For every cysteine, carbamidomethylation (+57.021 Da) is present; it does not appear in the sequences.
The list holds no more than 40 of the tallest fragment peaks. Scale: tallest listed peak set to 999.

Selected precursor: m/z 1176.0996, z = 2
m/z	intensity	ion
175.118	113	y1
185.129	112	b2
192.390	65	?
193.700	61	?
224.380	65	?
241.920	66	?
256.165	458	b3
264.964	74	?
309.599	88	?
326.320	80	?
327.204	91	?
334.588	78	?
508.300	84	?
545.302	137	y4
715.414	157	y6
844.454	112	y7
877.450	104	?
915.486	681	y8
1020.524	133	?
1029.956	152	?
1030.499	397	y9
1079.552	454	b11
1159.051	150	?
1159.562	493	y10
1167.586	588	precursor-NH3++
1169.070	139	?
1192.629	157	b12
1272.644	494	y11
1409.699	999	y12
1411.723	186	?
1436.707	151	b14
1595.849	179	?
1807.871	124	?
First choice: ALALANSDSVHIEDAEAVEQLR
How sure: 99%
Also possible: -
Modifications: none
Mass error: +3.5 ppm
Share of listed intensity explained: 74%
Bond coverage: 11 of 21
Protein: Steroid hormone receptor ERR1 (ESRRA, P11474)
Location: 331-352
Observed mass: 2350.185 Da
Residues whose order the peaks leave open: A1-L2, L4-V10, A17-V18, E19-L21

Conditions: Sampled organism(s): Homo sapiens. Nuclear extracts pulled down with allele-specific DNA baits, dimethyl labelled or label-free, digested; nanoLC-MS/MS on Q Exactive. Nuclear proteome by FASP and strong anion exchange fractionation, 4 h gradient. Proteolytic enzyme: trypsin. Fragmentation = HCD.